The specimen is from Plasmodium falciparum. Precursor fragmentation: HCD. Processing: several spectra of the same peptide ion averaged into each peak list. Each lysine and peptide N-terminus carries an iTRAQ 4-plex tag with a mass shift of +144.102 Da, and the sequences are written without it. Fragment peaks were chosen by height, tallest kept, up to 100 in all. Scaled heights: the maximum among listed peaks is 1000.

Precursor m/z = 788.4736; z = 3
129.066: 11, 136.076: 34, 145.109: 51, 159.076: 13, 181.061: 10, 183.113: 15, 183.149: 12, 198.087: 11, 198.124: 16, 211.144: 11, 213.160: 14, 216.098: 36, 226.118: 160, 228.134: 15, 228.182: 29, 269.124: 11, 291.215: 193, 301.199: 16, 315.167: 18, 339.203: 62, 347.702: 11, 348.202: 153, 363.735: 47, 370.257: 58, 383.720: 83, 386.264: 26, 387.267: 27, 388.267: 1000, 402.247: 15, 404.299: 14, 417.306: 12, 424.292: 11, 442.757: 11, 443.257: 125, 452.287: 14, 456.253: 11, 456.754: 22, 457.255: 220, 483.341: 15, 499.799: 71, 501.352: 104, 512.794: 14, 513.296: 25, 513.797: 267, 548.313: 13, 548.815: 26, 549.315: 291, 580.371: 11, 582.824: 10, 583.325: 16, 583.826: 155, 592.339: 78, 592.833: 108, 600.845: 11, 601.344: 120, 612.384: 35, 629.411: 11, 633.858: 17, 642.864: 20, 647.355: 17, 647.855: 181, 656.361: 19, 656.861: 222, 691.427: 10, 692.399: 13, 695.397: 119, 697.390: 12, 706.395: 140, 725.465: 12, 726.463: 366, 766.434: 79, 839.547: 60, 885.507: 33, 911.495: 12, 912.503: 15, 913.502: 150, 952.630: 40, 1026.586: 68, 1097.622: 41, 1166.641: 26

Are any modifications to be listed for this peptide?
None to report.

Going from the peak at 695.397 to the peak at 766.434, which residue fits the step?
With a residue mass of 71.037, alanine (A) matches the gap of 71.037.

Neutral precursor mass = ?
Take the m/z, subtract 1.00728, multiply what remains by 3, and you get 2362.399 Da.

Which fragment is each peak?
136.08 -> Imm-Y, 145.11 -> intact tag, 159.08 -> internal-AS, 183.15 -> internal-LP-CO, 198.09 -> internal-SQ-H2O, 198.12 -> internal-PQ-CO, 211.14 -> internal-LP, 213.16 -> internal-VI, 216.10 -> internal-SQ, 226.12 -> internal-PQ, 228.13 -> internal-QV, 291.22 -> y1, 315.17 -> internal-SQV, 339.20 -> internal-LPQ, 348.20 -> b3++, 363.74 -> y5++, 370.26 -> y2-H2O, 383.72 -> b4++, 388.27 -> y2, 417.31 -> b1, 452.29 -> internal-ILPQ, 457.26 -> b5++, 483.34 -> y3-H2O, 501.35 -> y3, 513.80 -> b6++, 549.32 -> b7++, 580.37 -> b2, 583.83 -> b8-H2O++, 592.83 -> b8++, 612.38 -> y4-NH3, 629.41 -> y4, 647.86 -> b9-H2O++, 656.86 -> b9++, 695.40 -> b3, 697.39 -> b10-H2O++, 706.40 -> b10++, 726.46 -> y5, 766.43 -> b4, 839.55 -> y6, 885.51 -> a5, 913.50 -> b5, 952.63 -> y7, 1026.59 -> b6, 1097.62 -> b7, 1166.64 -> b8-H2O

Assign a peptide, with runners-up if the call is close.
KYDAFLASQVILPQIPK
Certainty: firm

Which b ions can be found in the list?
b1, b2, b3, b4, b5, b6, b7, b8, b9 and b10.